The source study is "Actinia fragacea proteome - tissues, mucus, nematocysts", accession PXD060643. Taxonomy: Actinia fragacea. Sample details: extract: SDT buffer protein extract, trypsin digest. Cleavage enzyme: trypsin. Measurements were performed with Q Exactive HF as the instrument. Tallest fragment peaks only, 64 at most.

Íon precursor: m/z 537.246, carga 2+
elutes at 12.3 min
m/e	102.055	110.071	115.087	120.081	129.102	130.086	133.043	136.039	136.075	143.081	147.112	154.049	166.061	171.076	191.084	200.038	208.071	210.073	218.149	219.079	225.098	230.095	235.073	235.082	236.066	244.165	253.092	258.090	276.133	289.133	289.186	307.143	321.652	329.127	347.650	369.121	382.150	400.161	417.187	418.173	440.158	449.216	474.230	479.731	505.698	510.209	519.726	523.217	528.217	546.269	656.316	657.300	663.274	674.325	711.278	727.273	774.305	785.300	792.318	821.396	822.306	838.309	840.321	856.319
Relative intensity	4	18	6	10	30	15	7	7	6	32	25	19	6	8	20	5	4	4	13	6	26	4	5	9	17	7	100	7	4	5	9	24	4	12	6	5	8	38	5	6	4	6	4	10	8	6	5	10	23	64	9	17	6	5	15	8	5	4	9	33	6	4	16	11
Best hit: DHFQPC[Carbamidomethyl]AAK 0.99
Elemental formula: C46H68N14O14S
Calculated monoisotopic mass: 1072.4760 Da
Matched intensity: 65%
Cleavages seen: 8 of 8
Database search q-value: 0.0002
Observed mass: 1072.477 Da
Stretches of unproven order: none
Marked peaks:
- 147.112: y1
- 218.149: y2
- 289.186: y3
- 449.216: y4
- 546.269: y5
- 674.325: y6
- 821.396: y7
- 479.731: y8²⁺
- 253.092: b2
- 400.161: b3
- 528.217: b4
- 785.300: b6
- 129.102: y1-H2O
- 130.086: y1-NH3
- 657.300: y6-NH3
- 235.082: b2-H2O
- 382.150: b3-H2O
- 510.209: b4-H2O
- 225.098: a2
- 115.087: int AA-CO
- 143.081: int AA
- 230.095: int PC[Carbamidomethyl]-CO
- 258.090: int PC[Carbamidomethyl]
- 276.133: int FQ
- 329.127: int PC[Carbamidomethyl]A
- 110.071: imm H
- 120.081: imm F
- 133.043: imm C(cam)